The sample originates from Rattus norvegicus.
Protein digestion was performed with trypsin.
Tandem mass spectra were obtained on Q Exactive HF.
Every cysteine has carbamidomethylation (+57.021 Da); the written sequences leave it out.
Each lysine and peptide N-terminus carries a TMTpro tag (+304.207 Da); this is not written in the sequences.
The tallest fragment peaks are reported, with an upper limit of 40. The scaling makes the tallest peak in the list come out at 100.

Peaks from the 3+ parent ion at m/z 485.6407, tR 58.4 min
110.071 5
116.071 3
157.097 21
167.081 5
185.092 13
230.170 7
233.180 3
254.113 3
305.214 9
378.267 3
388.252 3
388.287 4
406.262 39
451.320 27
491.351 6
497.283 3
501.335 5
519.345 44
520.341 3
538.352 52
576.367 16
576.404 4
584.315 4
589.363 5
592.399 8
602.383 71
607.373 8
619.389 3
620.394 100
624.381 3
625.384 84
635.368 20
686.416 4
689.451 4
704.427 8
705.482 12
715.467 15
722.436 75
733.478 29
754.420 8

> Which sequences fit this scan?
- TITLPSSK, probability 99%

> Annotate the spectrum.
157.097 → PS-CO internal
167.081 → PS-H2O internal
185.092 → PS internal
305.214 → intact tag
378.267 → a1
406.262 → b1
451.320 → y1
491.351 → a2
501.335 → b2-H2O
519.345 → b2
520.341 → y2-H2O
538.352 → y2
592.399 → a3
602.383 → b3-H2O
607.373 → y3-H2O
620.394 → b3
625.384 → y3
704.427 → y4-H2O
705.482 → a4
715.467 → b4-H2O
722.436 → y4
733.478 → b4

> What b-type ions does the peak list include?
b1, b2, b3 and b4.

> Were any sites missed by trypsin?
No missed cleavages.

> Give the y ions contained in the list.
y1, y2, y3 and y4.